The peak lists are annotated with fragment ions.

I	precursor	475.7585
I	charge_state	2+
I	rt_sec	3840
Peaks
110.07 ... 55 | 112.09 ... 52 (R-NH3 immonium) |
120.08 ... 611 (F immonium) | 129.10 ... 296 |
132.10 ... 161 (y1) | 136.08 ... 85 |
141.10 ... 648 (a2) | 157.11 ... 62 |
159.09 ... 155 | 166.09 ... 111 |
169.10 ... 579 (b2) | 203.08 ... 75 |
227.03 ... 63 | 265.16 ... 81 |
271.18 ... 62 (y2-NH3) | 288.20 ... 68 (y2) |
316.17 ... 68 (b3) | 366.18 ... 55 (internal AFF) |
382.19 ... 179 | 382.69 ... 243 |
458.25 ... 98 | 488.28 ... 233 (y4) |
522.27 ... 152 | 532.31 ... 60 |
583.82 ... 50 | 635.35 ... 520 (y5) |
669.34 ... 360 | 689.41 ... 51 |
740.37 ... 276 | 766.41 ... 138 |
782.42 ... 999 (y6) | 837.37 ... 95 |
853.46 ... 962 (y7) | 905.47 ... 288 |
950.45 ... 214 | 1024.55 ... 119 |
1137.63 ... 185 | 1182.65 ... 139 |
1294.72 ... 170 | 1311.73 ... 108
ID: PAFFAERL (confidence 0.99)
Mods: none
Formula: C46H67N11O11
Calculated mass: 949.5022 Da
Precursor error: +0.3 ppm
Bond coverage: 6 of 7
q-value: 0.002
Precursor neutral mass: 949.502 Da
Order not shown by the fragments: A5-E6

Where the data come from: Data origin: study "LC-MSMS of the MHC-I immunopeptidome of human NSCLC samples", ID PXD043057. Origin (species): Homo sapiens. Sample conditions: material: lung tumor tissue; clinical group: non-small cell lung carcinoma; extract: MHC class I immunoprecipitation (W6/32), eluted peptides. Undigested sample; no protease applied. Note that the instrument was orbitrap.